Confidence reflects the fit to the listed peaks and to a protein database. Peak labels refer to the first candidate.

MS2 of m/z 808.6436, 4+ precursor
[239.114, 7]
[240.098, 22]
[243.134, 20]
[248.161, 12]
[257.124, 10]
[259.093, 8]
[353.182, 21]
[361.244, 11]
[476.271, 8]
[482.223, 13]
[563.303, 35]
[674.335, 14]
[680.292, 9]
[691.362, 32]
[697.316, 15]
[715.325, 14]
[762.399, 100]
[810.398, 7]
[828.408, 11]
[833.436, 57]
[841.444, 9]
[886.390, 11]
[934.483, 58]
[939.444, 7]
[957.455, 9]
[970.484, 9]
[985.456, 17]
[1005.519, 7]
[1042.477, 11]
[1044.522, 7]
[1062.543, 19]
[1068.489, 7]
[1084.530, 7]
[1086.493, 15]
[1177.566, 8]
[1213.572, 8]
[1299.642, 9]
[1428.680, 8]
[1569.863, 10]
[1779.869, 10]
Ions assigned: 762.40 -> y7; 934.48 -> y9; 833.44 -> y8; 563.30 -> y5; 691.36 -> y6; 240.10 -> b2-NH3; 353.18 -> b3-NH3; 243.13 -> int. LE; 1062.54 -> y11; 1086.49 -> b9; 697.32 -> b6-H2O; 715.33 -> b6; 674.34 -> y6-NH3; 482.22 -> b4-NH3; 248.16 -> y2; 361.24 -> y3; 828.41 -> b7; 257.12 -> b2; 1779.87 -> b15-H2O; 957.46 -> b8; 1177.57 -> y12; 259.09 -> int. EE; 476.27 -> y4; 1068.49 -> b9-H2O; 1005.52 -> y10; 810.40 -> b7-H2O; 239.11 -> b2-H2O; 1044.52 -> y11-H2O; 939.44 -> b8-H2O
Peptide candidates:
1. QQLESELEEVVDRLEEQDGATAAQSDLTK (secure)
Matched intensity: 84%
Backbone bonds with an ion: 16 of 28
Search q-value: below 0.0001

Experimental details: Sampled organism(s): Schistosoma mansoni. The sample: material: esophageal fragment; time: adult, 45 days after mouse infection. The protease used was trypsin.